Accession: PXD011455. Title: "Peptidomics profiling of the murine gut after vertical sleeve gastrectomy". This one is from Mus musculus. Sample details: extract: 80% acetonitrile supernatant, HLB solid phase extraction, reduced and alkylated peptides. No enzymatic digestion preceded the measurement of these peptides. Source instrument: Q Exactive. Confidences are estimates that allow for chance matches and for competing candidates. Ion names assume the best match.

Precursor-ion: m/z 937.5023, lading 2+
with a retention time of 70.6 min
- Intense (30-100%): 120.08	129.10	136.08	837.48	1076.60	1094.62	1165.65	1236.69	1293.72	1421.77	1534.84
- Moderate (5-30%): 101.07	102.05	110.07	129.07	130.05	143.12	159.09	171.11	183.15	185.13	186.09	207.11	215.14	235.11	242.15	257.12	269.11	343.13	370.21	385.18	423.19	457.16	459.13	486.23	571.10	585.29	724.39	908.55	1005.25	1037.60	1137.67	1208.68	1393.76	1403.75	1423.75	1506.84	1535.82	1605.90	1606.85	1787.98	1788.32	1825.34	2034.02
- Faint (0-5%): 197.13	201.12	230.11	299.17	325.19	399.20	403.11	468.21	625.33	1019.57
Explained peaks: 1165.65 = b(11), 1236.69 = b(12), 1076.60 = b(10)-H2O, 136.08 = imm(Y), 1534.84 = b(15), 837.48 = b(7), 1421.77 = b(14), 1094.62 = b(10), 1293.72 = b(13), 1037.60 = b(9), 257.12 = int(AGQ), 269.11 = y(2), 186.09 = int(GQ), 101.07 = imm(Q), 1403.75 = b(14)-H2O, 129.07 = int(GA), 724.39 = b(6), 102.05 = a(1), 207.11 = int(AY-CO), 1605.90 = b(16), 185.13 = int(IA), 235.11 = int(AY), 370.21 = int(AGQI), 130.05 = b(1), 242.15 = int(QI), 625.33 = b(5), 201.12 = int(VT), 299.17 = int(GQI), 230.11 = int(TGA)
Interpretation: (ac)-SEPIRVLVTGAAGQIAYS
P(correct): 99%
Formula: C83H136N22O27
Calculated monoisotopic mass: 1872.9945 Da
Share of listed intensity explained: 65%
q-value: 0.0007
Source protein: Malate dehydrogenase, cytoplasmic (Mdh1, P14152)
Taxon: Mus musculus